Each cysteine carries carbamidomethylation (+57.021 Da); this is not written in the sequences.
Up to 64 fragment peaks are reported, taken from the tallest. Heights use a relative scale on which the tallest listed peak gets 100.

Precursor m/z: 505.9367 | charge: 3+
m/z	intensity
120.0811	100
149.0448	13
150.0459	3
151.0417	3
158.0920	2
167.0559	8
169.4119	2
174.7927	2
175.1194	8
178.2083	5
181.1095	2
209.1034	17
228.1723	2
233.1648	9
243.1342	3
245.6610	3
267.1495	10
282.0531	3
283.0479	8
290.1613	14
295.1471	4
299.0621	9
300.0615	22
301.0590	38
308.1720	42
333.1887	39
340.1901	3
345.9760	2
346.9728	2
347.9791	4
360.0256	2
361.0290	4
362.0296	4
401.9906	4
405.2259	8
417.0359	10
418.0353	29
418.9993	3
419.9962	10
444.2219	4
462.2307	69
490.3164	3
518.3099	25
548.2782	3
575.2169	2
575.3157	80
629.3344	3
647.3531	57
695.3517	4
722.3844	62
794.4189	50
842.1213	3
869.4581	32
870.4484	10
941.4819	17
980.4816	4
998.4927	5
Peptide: HAVPIEFFLEGTR (99%)
Modified residues: none
Formula: C71H106N18O19
Calculated mass: 1514.7882 Da
Error: +0.1 ppm
Matched intensity: 74%
Backbone bonds with an ion: 10 of 12
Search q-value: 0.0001
Observed mass: 1514.788 Da
Stretches of unproven order: H1-A2, G11-T12
Ions assigned:
mz,ion
120.0811,imm F
158.0920,y1-NH3
175.1194,y1
181.1095,a2
209.1034,b2
243.1342,int. IE
267.1495,int. FF-CO
290.1613,b3-H2O
295.1471,int. FF
308.1720,b3
333.1887,y3
340.1901,int. PIE
405.2259,b4
444.2219,y4-H2O
462.2307,y4
490.3164,a5
518.3099,b5
575.3157,y5
647.3531,b6
722.3844,y6
794.4189,b7
869.4581,y7
941.4819,b8
980.4816,y8-H2O
998.4927,y8

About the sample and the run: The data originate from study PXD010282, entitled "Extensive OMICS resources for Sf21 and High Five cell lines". The study's record names Spodoptera frugiperda and Trichoplusia ni. Recorded for this sample: strain: High Five; material: cells; extract: tryptic peptides, high pH reversed-phase prefractionated; method: MaxQuant Andromeda peak list, HCD FTMS. The proteins underwent trypsin digestion. The software merged each recognised isotope cluster into one peak at charge 1.